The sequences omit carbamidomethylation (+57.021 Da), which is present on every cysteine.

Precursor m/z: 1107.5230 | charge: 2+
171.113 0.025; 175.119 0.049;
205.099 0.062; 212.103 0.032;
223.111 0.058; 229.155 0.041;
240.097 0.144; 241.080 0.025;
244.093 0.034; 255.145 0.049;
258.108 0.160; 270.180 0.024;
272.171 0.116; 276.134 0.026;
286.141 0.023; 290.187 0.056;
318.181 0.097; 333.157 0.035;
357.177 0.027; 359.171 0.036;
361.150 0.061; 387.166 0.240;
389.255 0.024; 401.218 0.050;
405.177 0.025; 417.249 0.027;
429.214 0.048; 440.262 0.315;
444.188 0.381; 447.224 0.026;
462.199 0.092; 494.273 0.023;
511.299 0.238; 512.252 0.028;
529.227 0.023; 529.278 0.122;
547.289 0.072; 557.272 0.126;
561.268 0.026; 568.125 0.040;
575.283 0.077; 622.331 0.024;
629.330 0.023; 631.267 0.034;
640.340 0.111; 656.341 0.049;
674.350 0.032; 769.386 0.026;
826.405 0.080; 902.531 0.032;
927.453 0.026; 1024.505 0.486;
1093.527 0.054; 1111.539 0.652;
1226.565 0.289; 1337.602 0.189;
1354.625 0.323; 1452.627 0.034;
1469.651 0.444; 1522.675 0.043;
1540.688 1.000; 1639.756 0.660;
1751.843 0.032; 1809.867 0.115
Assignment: EQFGIVADQDSPTGEEAPAPR, 0.99
Modified residues: none; Formula: C94H144N26O36; Precursor mass error: +3.5 ppm; Explained intensity: 90%; Cleavages seen: 18 of 20; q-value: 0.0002; Protein: Eukaryotic translation initiation factor 5B (LOC112280811, A0A2K1KQE7); Residues: 660-680; Observed mass: 2213.031 Da
Fragment assignments:
1540.688  y15
1639.756  y16
1111.539  y11
1024.505  y10
1469.651  y14
444.188  b4-18
1354.625  y13
440.262  y4
1226.565  y12
387.166  b3-18
511.299  y5
1337.602  y13-17
258.108  b2
240.097  b2-18
557.272  b5-18
272.171  y2
1809.867  y18
640.340  y6
318.181  int FGI
462.199  b4
826.405  y8
575.283  b5
547.289  a5
205.099  int FG
1093.527  y11-18
175.119  y1
255.145  y2-17
656.341  b6-18
1522.675  y15-18
333.157  int QFG
1452.627  y14-17
244.093  int DQ
674.350  b6
417.249  int FGIV
276.134  int QF
927.453  y9
769.386  y7
405.177  b3
241.080  b2-17
171.113  int GI
622.331  y6-18
270.180  int GIV
286.141  int VAD
494.273  y5-17

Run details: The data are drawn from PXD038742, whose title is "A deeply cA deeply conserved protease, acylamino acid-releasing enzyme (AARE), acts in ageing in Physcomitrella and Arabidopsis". Proteins were proteolysed with trypsin. Spectrometer: Q Exactive.